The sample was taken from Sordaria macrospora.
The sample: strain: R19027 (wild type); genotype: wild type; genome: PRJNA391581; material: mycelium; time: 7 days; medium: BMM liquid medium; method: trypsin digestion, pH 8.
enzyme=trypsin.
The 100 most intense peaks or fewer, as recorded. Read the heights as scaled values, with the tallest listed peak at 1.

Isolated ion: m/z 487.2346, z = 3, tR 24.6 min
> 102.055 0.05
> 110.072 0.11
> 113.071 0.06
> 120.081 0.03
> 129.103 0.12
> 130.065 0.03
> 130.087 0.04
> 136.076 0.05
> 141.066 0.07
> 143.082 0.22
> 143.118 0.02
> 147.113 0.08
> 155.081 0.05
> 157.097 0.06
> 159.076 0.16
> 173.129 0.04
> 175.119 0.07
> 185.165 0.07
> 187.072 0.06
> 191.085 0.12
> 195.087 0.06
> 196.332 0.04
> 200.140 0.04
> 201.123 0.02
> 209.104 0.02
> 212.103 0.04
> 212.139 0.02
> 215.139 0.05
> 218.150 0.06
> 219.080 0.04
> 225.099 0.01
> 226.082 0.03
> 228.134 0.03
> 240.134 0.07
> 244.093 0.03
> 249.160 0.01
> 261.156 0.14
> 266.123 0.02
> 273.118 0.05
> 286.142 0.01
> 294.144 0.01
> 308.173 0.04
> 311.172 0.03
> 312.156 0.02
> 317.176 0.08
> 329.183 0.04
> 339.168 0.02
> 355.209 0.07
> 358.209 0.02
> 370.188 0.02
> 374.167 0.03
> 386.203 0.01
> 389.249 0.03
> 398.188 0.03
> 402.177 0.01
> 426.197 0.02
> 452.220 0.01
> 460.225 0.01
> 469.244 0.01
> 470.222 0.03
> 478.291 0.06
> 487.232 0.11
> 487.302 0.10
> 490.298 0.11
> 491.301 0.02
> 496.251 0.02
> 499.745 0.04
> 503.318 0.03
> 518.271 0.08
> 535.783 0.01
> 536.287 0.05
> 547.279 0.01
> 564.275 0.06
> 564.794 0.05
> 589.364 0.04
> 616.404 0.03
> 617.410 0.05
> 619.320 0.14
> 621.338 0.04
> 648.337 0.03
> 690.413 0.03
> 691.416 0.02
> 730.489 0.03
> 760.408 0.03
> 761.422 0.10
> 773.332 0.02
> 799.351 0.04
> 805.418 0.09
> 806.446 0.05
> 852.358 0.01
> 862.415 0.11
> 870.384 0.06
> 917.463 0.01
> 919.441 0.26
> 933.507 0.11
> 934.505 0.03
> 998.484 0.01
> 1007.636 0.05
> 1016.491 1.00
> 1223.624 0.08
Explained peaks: 147.113 [y(1)]; 218.150 [y(2)]; 355.209 [y(3)]; 518.271 [y(4)]; 619.320 [y(5)]; 862.415 [y(7)]; 919.441 [y(8)]; 460.225 [y(8)^2]; 1016.491 [y(9)]; 159.076 [b(2)]; 129.103 [y(1)-H2O]; 130.087 [y(1)-NH3]; 200.140 [y(2)-H2O]; 201.123 [y(2)-NH3]; 998.484 [y(9)-H2O]; 499.745 [y(9)-H2O^2]; 141.066 [b(2)-H2O]; 240.134 [b(3)-H2O]; 426.197 [b(5)-H2O]; 155.081 [PG internal]; 157.097 [VG internal]; 187.072 [GE internal]; 209.104 [HA internal]; 212.103 [PGG internal]; 286.142 [VGE internal]; 402.177 [TYH internal]; 102.055 [immonium E]; 110.072 [immonium H]; 136.076 [immonium Y]
Hits:
1. GTVGEPGGWTYHAK [fairly high, 90%]
Elemental formula: C66H94N18O20 | Monoisotopic mass: 1458.6892 Da | Error: -4.9 ppm | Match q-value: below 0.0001 | Organism: Sordaria macrospora | Residues the ladder does not order: G1-T2, V3-E5, G8-W9